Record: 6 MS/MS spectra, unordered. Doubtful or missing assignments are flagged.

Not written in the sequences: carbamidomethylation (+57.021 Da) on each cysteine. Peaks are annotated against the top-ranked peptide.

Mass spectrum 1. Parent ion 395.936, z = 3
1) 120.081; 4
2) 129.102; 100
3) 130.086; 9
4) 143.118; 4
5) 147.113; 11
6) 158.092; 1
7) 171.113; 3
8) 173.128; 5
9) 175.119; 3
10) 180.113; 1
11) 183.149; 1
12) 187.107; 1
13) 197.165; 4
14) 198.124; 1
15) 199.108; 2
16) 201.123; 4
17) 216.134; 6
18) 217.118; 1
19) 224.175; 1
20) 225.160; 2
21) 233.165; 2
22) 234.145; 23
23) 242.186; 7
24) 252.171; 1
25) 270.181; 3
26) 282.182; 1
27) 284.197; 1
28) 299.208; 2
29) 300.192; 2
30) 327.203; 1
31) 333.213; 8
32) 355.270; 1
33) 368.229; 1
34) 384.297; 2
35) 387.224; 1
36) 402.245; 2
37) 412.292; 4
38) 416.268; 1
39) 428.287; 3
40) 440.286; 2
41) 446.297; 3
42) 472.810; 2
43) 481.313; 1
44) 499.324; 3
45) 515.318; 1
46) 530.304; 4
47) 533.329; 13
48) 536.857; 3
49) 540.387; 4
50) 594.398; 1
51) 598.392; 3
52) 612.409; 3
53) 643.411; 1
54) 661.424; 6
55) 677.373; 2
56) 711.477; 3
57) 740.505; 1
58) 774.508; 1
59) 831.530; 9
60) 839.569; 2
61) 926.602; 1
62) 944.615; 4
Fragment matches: {"y1 +K": 147.113, "y2 +S": 234.145, "y3 +V": 333.213, "y4 +L": 446.297, "y5 +S": 533.329, "y6 +K": 661.424, "y7 +L": 774.508, "y8 +G": 831.530, "y8(2+)": 416.268, "y9 +L": 944.615, "y9(2+)": 472.810, "y10(2+) +K": 536.857, "b2 +IK": 242.186, "b3 +L": 355.270, "b4 +G": 412.292, "b7 +LKS": 740.505, "y1-H2O": 129.102, "y1-NH3": 130.086, "y2-H2O": 216.134, "y2-NH3": 217.118, "y4-H2O": 428.287, "y5-H2O": 515.318, "y6-H2O": 643.411, "y9-H2O": 926.602, "b2-H2O": 224.175, "b2-NH3": 225.160, "a4": 384.297, "int. LG-CO": 143.118, "int. LG": 171.113, "int. SL-CO": 173.128, "int. VS": 187.107, "int. SL": 201.123, "int. SLV-H2O": 282.182, "int. LGL": 284.197, "int. KLG": 299.208, "int. SLV": 300.192, "int. SLVS": 387.224}
Best hit: IKLGLKSLVSK (70%) / IKLGIKSLVSK (25%)
I/L variants: identical fragment masses.
Neutral mass: 1184.786 Da

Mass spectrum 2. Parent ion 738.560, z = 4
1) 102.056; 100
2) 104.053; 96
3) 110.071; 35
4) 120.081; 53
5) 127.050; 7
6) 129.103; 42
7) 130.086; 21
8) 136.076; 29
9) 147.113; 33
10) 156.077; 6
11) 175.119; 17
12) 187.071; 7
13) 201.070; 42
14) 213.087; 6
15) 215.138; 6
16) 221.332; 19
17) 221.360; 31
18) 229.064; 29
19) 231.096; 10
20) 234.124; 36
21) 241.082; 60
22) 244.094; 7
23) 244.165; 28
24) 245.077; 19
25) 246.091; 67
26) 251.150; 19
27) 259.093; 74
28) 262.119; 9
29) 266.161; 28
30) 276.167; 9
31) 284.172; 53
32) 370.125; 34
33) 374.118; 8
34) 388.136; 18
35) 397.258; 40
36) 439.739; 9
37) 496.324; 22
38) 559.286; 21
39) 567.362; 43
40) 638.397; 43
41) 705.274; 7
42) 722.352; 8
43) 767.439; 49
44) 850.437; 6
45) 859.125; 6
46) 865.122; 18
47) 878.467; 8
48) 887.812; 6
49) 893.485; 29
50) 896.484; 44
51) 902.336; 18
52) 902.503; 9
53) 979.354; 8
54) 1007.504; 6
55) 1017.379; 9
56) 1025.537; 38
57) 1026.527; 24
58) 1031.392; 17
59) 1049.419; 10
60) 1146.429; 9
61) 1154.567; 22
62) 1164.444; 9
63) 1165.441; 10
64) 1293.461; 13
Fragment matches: {"y1 +K": 147.113, "y2 +H": 284.172, "y3 +L": 397.258, "y4 +V": 496.324, "y5 +A": 567.362, "y6 +A": 638.397, "y7 +E": 767.439, "y8 +E": 896.484, "y9 +E": 1025.537, "y10 +E": 1154.567, "b2 +MN": 246.091, "b12(2+)": 705.274, "y1-H2O": 129.103, "y1-NH3": 130.086, "y2-H2O": 266.161, "y8-H2O": 878.467, "y8-H2O(2+)": 439.739, "y9-H2O": 1007.504, "b2-NH3": 229.064, "int. AD": 187.071, "int. EE-CO": 231.096, "int. NF-CO": 234.124, "int. EE-H2O": 241.082, "int. DE": 245.077, "int. LH": 251.150, "int. EE": 259.093, "int. NF": 262.119, "int. EEE-H2O": 370.125, "int. DEE": 374.118, "int. EEE": 388.136, "immonium E": 102.056, "immonium M": 104.053, "immonium H": 110.071, "immonium F": 120.081}
Best hit: MNFDEDDREAADEEEEEEEAAVLHK as its M+1 isotope (90%)
PTMs: none | Bond coverage: 12 of 24 | Protein's organism: Homo sapiens | Neutral mass: 2950.211 Da (M+1 peak)

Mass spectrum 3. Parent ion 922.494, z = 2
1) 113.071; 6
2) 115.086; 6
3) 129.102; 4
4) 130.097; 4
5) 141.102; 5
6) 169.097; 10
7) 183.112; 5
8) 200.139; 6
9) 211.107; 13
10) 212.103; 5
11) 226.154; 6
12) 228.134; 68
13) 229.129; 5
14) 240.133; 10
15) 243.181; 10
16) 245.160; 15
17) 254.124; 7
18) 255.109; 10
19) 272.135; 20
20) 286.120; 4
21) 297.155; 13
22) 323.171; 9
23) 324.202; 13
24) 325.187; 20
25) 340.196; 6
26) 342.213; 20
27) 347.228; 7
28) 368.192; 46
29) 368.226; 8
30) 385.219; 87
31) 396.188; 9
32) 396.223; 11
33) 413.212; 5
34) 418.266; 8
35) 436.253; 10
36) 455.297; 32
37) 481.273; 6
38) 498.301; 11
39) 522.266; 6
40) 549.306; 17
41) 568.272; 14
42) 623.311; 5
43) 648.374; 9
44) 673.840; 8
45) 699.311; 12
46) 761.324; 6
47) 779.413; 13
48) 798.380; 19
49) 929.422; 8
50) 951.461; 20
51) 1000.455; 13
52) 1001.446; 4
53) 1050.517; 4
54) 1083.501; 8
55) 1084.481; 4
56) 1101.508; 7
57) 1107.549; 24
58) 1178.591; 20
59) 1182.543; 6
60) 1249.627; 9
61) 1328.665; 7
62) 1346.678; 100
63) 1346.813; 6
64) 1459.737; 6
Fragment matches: {"y3 +TVK": 347.228, "y4 +A": 418.266, "y5 +M": 549.306, "y6 +V": 648.374, "y7 +M": 779.413, "y9 +GD": 951.461, "y11 +GV": 1107.549, "y12 +A": 1178.591, "y13 +A": 1249.627, "y14 +P": 1346.678, "y14(2+)": 673.840, "b2 +LN": 228.134, "b3 +R(+0.98)": 385.219, "b4 +L": 498.301, "y1-H2O": 129.102, "y14-H2O": 1328.665, "b2-NH3": 211.107, "b3-NH3": 368.192, "b4-NH3": 481.273, "a2": 200.139, "int. PA-CO": 141.102, "int. PA": 169.097, "int. PAA": 240.133, "int. NR(+0.98)": 272.135, "int. PAAG": 297.155, "int. R(+0.98)LP": 368.226, "int. PAAGV": 396.223}
Best hit: LNR(+0.98)LPAAGVGDMVMATVK (99%)
PTMs: citrullination on R3 | Bond coverage: 12 of 17 | Protein's organism: Homo sapiens | Neutral mass: 1842.973 Da

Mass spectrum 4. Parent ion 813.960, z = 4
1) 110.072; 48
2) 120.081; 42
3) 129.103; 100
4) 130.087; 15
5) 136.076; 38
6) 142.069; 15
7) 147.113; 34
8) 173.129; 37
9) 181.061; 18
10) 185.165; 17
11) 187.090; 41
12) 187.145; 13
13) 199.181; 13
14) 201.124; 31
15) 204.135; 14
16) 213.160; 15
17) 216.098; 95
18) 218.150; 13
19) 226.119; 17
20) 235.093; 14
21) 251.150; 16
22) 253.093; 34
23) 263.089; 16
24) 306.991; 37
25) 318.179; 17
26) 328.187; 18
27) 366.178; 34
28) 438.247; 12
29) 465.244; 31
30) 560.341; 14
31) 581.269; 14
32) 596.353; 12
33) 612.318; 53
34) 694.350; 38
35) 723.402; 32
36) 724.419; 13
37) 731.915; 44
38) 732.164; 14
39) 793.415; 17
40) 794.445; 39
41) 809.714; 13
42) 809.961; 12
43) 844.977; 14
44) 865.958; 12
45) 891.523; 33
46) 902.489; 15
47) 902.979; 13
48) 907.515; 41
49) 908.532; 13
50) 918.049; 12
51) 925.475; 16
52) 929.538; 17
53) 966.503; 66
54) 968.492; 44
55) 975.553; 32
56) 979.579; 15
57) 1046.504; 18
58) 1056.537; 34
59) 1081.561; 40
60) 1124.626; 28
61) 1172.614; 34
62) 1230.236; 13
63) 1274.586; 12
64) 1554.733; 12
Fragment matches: {"y1 +K": 147.113, "y2 +G": 204.135, "y3 +N": 318.179, "y4 +F": 465.244, "y5 +F": 612.318, "y8 +LQD": 968.492, "y9 +L": 1081.561, "y20(2+)": 1124.626, "y24(3+)": 891.523, "y26(3+) +HD": 975.553, "y26(4+)": 731.915, "b2 +SQ": 216.098, "b5 +IHD": 581.269, "b6 +I": 694.350, "b7 +V": 793.415, "y1-H2O": 129.103, "y1-NH3": 130.087, "b14-H2O(2+)": 723.402, "parent-NH3(4+)": 809.714, "int. DIV": 328.187, "int. IHD": 366.178, "immonium H": 110.072, "immonium F": 120.081, "y26(4+) isotope": 732.164, "parent-NH3(4+) isotope": 809.961}
Best hit: SQIHDIVLVGGSTRIPKIQ(+0.98)KLLQDFFNGK (85%) / SQIHDIVLVGGSTRIPKIQKLLQDFFNGK as its M+1 isotope (5%)
The 1 Da shift has two readings: isotope or deamidation.
PTMs: deamidation on Q19 | Bond coverage: 13 of 28 | Protein's organism: Homo sapiens | Neutral mass: 3251.811 Da

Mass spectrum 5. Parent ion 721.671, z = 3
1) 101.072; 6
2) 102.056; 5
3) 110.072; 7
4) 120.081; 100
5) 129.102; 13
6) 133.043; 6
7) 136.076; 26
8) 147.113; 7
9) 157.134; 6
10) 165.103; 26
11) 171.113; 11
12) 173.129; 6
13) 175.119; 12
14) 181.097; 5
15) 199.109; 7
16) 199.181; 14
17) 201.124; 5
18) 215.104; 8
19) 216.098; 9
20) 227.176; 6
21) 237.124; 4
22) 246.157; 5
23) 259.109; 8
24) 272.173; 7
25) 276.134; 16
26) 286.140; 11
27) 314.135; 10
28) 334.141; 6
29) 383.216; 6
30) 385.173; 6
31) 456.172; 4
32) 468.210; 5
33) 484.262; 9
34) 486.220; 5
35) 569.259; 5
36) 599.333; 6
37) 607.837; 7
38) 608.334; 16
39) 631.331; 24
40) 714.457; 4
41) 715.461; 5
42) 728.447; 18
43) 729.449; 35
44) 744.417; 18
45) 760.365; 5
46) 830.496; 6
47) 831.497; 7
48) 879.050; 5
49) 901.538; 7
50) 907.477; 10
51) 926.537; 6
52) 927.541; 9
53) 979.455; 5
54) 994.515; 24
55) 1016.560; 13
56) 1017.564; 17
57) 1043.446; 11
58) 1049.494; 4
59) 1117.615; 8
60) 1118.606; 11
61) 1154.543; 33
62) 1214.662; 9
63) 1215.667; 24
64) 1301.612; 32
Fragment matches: {"y1 +R": 175.119, "y2 +A": 246.157, "y3 +H": 383.216, "y4 +T": 484.262, "y5 +F": 631.331, "y6 +I": 744.417, "y7 +Y": 907.477, "y8 +S": 994.515, "y9 +C": 1154.543, "y10 +F": 1301.612, "b2 +FQ": 276.134, "y9-NH3(2+)": 569.259, "b2-NH3": 259.109, "immonium Q": 101.072, "immonium E": 102.056, "immonium H": 110.072, "immonium F": 120.081, "immonium C(cam)": 133.043, "immonium Y": 136.076}
Best hit: FQEQTN(+0.98)IFCSYIFTHAR (55%) / FQEQ(+0.98)TNIFCSYIFTHAR (40%)
Positional isomers that this scan does not fully resolve.
Protein's organism: Homo sapiens | Neutral mass: 2161.991 Da

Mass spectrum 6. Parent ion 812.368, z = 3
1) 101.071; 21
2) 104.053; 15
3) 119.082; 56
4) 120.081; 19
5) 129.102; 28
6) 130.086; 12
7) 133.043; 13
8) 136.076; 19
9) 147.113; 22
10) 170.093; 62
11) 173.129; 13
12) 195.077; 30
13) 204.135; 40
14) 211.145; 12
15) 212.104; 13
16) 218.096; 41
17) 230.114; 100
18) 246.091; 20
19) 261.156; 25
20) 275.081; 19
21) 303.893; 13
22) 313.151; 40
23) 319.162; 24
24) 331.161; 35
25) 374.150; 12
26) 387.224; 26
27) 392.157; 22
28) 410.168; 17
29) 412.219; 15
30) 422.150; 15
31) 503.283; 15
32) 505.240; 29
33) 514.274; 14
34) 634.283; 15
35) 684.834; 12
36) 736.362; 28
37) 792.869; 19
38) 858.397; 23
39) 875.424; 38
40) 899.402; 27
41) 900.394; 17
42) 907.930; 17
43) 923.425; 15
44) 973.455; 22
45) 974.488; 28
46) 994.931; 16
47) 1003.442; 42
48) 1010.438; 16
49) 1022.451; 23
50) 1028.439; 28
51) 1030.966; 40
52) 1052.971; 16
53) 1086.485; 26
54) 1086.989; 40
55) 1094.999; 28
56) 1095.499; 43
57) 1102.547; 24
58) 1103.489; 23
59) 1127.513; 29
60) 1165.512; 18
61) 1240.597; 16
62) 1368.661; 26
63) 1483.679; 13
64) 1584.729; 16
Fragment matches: {"y1 +K": 147.113, "y2 +G": 204.135, "y3 +D": 319.162, "y4 +W": 505.240, "y5 +E": 634.283, "y7 +HQ": 899.402, "y8 +Q(+0.98)": 1028.439, "y9 +V": 1127.513, "y10 +L": 1240.597, "y12 +GA": 1368.661, "y12(2+)": 684.834, "y13 +D": 1483.679, "y14 +T": 1584.729, "y14(2+)": 792.869, "y16(2+) +NF": 923.425, "y17(2+) +C": 1003.442, "y18(2+) +V": 1052.971, "y19(2+) +T": 1103.489, "b2 +TQ": 230.114, "b3 +T": 331.161, "y1-H2O": 129.102, "y1-NH3": 130.086, "y8-H2O": 1010.438, "y17-NH3(2+)": 994.931, "b2-H2O": 212.104, "b3-H2O": 313.151, "b4-H2O": 412.219, "int. CN": 275.081, "int. VCN": 374.150, "int. CNF": 422.150, "immonium Q": 101.071, "immonium F": 120.081, "immonium C(cam)": 133.043}
Best hit: TQTVCNFTDGALVQ(+0.98)HQEWDGK (85%) / TQTVCNFTDGALVQHQ(+0.98)EWDGK (10%)
Positional isomers that this scan does not fully resolve.
PTMs: deamidation on Q14 | Bond coverage: 16 of 20 | Neutral mass: 2434.082 Da

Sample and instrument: Organism(s): Homo sapiens. Proteins were subjected to digestion with trypsin. Fragmentation was done with HCD.